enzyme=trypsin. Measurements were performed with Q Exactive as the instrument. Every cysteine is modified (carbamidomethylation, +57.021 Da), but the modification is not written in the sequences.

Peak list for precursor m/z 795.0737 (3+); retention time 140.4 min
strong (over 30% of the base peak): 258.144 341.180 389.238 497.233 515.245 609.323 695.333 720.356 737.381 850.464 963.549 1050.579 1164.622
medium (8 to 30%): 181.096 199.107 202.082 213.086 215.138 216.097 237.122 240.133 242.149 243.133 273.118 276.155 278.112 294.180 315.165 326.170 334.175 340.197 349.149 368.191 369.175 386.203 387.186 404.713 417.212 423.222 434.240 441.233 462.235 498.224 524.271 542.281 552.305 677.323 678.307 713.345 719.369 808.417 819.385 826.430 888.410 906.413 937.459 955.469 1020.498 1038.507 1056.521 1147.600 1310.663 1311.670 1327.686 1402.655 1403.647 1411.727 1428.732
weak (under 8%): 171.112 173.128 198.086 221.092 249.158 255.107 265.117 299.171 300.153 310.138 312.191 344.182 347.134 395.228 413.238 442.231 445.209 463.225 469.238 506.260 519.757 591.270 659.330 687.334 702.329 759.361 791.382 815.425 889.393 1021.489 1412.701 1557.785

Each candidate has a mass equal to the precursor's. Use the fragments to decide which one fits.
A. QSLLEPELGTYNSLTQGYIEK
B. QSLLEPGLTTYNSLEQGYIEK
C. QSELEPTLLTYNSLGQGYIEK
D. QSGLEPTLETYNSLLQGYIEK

D: QSGLEPTLETYNSLLQGYIEK.

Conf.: 99%
Fragment annotation: internal GL at 171.112, internal PT-H2O at 181.096, b_2-H2O at 198.086, internal PT at 199.107, internal NS at 202.082, internal TL at 215.138, b_2 at 216.097, internal GY at 221.092, internal TY-CO at 237.122, internal LQ at 242.149, internal LE at 243.133, b_3-H2O at 255.107, y_2-H2O at 258.144, internal TY at 265.117, b_3 at 273.118, y_2 at 276.155, internal YN at 278.112, internal PTL-H2O at 294.180, internal LQG at 299.171, internal GLE at 300.153, internal PTL at 312.191, internal NSL at 315.165, internal TLE-H2O at 326.170, internal GYI at 334.175, internal TLE at 344.182, internal QGY at 349.149, b_4-H2O at 368.191, b_4-NH3 at 369.175, b_4 at 386.203, internal SGLE at 387.186, y_3 at 389.238, internal LEPT at 441.233, internal LQGY at 462.235, b_5-H2O at 497.233, b_5 at 515.245, internal PTLET at 542.281, y_4 at 552.305, y_5 at 609.323, b_7-H2O at 695.333, b_7 at 713.345, y_6-H2O at 719.369, y_6-NH3 at 720.356, y_6 at 737.381, b_8-H2O at 808.417, b_8 at 826.430, y_7 at 850.464, b_9-H2O at 937.459, b_9 at 955.469, y_8 at 963.549, b_10-H2O at 1038.507, y_9 at 1050.579, b_10 at 1056.521, y_10-NH3 at 1147.600, y_10 at 1164.622, y_11-NH3 at 1310.663, y_11-NH3 isotope at 1311.670, y_11 at 1327.686, b_13-H2O at 1402.655, b_13-H2O isotope at 1403.647, y_12 at 1428.732, y_13 at 1557.785